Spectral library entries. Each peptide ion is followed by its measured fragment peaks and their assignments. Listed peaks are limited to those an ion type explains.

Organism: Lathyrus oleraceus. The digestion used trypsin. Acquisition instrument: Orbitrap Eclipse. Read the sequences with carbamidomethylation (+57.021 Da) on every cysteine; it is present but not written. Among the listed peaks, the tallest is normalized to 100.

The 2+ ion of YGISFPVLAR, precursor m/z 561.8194
[86.096, 17] imm L/I;
[120.081, 10] imm F;
[136.075, 31] imm Y;
[175.119, 7] y1;
[193.097, 4] a2;
[197.129, 2] int(PV);
[201.123, 4] int(IS);
[221.092, 17] b2;
[246.156, 3] y2;
[258.145, 4] int(GIS);
[278.184, 6] y5++;
[310.213, 2] int(PVL);
[334.176, 3] b3;
[351.719, 3] y6++;
[359.241, 3] y3;
[403.198, 4] b4-H2O;
[421.208, 3] b4;
[458.308, 3] y4;
[538.335, 4] y5-NH3;
[555.362, 88] y5;
[702.430, 33] y6;
[771.452, 3] y7-H2O;
[789.462, 100] y7;
[902.545, 11] y8;
[959.565, 24] y9
Probability correct: 99%

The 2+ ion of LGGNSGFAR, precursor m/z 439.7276
[86.096, 70] imm L/I;
[87.055, 3] imm N;
[115.050, 2] int(GG);
[120.081, 3] imm F;
[143.118, 11] a2;
[158.092, 2] y1-NH3;
[171.113, 16] b2;
[172.072, 2] int(GN);
[175.119, 12] y1;
[228.134, 5] b3;
[229.093, 2] int(GGN);
[229.130, 3] y2-NH3;
[246.156, 6] y2;
[317.158, 2] y6-H2O++;
[317.651, 2] y6-NH3++;
[374.180, 2] y8-H2O++;
[376.198, 2] y3-NH3;
[393.225, 7] y3;
[433.220, 2] y4-NH3;
[450.246, 24] y4;
[519.268, 2] y5-H2O;
[520.246, 1] y5-NH3;
[537.278, 27] y5;
[634.294, 4] y6-NH3;
[651.320, 11] y6;
[691.315, 6] y7-NH3;
[708.341, 40] y7;
[747.351, 4] y8-H2O;
[748.336, 16] y8-NH3;
[765.362, 100] y8
Probability correct: 99%

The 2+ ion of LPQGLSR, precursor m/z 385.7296
[70.065, 53] imm P;
[84.044, 11] imm Q-NH3;
[86.096, 39] imm L/I;
[101.071, 5] imm Q;
[158.092, 4] y1-NH3;
[175.119, 14] y1;
[183.149, 9] a2;
[198.124, 8] int(PQ-CO);
[211.144, 5] b2;
[226.119, 19] int(PQ);
[245.125, 6] y2-NH3;
[262.151, 9] y2;
[271.656, 10] y5-H2O++;
[283.140, 3] int(PQG);
[320.674, 29] y6-NH3++;
[329.188, 100] y6++;
[375.234, 5] y3;
[415.229, 2] y4-NH3;
[432.256, 79] y4;
[542.305, 9] y5-H2O;
[543.288, 26] y5-NH3;
[560.315, 81] y5;
[640.341, 2] y6-NH3;
[657.368, 36] y6
Probability correct: 99%

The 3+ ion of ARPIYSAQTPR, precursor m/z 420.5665
[136.076, 98] imm Y;
[175.119, 88] y1;
[211.119, 32] b2-NH3;
[255.145, 33] y2-NH3;
[272.172, 37] y2;
[373.218, 46] y3;
[410.288, 42] a4;
[438.282, 100] b4;
[483.267, 21] y4-H2O;
[484.251, 28] y4-NH3;
[501.278, 80] y4;
[572.316, 43] y5;
[573.348, 35] a5;
[601.344, 43] b5;
[659.346, 52] y6;
[660.378, 22] a6;
[670.366, 56] b6-H2O;
[688.376, 33] b6
Probability correct: 99%

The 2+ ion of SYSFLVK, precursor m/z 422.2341
[84.081, 10] imm K-NH3;
[86.096, 11] imm L/I;
[120.081, 12] imm F;
[129.102, 17] y1-H2O;
[130.086, 12] y1-NH3;
[136.076, 27] imm Y;
[147.113, 22] y1;
[207.113, 15] int(SF-CO);
[223.108, 100] a2;
[235.108, 17] int(SF);
[246.181, 17] y2;
[251.102, 4] b2;
[261.160, 3] int(FL);
[348.192, 27] int(SFL);
[359.265, 8] y3;
[447.260, 3] int(SFLV);
[506.333, 5] y4;
[593.365, 31] y5;
[756.427, 2] y6
Probability correct: 99%

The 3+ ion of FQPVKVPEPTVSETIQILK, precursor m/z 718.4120
[120.081, 87] imm F;
[129.102, 16] y1-H2O;
[169.133, 11] int(PV-CO);
[197.129, 9] int(PV);
[227.103, 6] int(PE);
[259.108, 21] b2-NH3;
[260.197, 6] y2;
[276.135, 45] b2;
[325.224, 26] int(PVK);
[355.235, 20] int(IQI);
[424.293, 62] int(PVKV);
[501.342, 7] y4;
[614.863, 15] y11++;
[650.389, 12] int(PVKVPE);
[699.422, 11] b6;
[715.472, 15] y6;
[727.910, 7] y13++;
[841.489, 7] y15++;
[844.513, 11] y7;
[925.515, 7] b8;
[931.548, 47] y8;
[939.554, 33] y17++;
[1030.616, 17] y9;
[1131.662, 9] y10;
[1228.718, 23] y11;
[1436.798, 8] y13-H2O;
[1454.813, 100] y13;
[1553.882, 8] y14
Probability correct: 99%